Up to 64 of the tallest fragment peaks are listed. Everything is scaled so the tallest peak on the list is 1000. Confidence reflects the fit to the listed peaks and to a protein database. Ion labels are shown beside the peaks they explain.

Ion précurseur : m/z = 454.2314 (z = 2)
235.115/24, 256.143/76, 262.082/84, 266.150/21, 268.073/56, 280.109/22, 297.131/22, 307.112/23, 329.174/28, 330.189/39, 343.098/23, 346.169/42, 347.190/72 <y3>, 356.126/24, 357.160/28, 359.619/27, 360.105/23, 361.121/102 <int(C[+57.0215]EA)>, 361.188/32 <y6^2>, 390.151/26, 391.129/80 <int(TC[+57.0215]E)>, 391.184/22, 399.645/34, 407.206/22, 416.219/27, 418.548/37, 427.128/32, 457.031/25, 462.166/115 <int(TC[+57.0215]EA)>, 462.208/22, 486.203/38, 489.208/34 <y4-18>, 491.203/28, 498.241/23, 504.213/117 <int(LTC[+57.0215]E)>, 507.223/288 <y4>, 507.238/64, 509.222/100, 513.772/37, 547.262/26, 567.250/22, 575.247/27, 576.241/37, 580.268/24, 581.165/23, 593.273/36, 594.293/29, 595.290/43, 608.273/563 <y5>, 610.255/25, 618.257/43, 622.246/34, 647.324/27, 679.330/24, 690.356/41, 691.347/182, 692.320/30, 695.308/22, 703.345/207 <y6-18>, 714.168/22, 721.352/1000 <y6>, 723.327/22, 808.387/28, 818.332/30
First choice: SVLTC[+57.0215]EAK
Conf.: fairly confident, 95%
Molecular formula: C37H66N10O14S; Calculated monoisotopic mass: 906.4481 Da; Mass error: +0.2 ppm; Intensity explained: 58%; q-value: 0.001; Source protein: DNA-directed RNA polymerase subunit beta' (rpoC, Q9AAU1); Protein positions: 880-887; Measured neutral mass: 906.448 Da

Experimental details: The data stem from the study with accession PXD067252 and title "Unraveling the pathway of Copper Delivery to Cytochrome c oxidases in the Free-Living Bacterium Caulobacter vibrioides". The sample under study is from Caulobacter vibrioides NA1000. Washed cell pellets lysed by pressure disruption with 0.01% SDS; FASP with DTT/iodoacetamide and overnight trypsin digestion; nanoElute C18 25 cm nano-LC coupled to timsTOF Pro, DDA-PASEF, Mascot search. Sample details: strain: NA1000; material: whole cells. Proteins were digested with trypsin. Data acquired on timsTOF Pro.